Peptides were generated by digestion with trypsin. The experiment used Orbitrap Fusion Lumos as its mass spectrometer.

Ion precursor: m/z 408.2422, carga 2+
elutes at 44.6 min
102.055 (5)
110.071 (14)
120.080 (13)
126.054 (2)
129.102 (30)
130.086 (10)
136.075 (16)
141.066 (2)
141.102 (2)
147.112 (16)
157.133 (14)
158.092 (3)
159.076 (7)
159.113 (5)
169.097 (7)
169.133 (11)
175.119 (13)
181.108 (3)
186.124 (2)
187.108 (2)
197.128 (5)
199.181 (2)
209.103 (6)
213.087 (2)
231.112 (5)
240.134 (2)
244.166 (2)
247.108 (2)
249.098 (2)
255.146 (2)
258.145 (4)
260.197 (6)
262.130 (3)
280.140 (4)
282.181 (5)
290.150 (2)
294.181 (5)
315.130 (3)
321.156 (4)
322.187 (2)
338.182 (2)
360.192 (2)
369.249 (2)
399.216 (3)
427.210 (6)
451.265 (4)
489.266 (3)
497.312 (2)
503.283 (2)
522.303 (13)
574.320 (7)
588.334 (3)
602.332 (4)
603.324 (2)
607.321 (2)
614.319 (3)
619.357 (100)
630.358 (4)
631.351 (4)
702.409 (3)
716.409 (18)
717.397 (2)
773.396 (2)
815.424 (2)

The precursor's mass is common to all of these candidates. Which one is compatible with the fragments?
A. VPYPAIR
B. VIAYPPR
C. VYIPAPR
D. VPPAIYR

Answer: D (VPPAIYR).

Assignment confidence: confident, 99%
Fragment matches: 136.075 imm Y | 141.102 int. PA-CO | 158.092 y1-NH3 | 169.097 int. PA | 169.133 a2 | 175.119 y1 | 197.128 b2 | 282.181 int. PAI | 294.181 b3 | 321.156 y2-NH3 | 338.182 y2 | 451.265 y3 | 522.303 y4 | 602.332 y5-NH3 | 619.357 y5 | 716.409 y6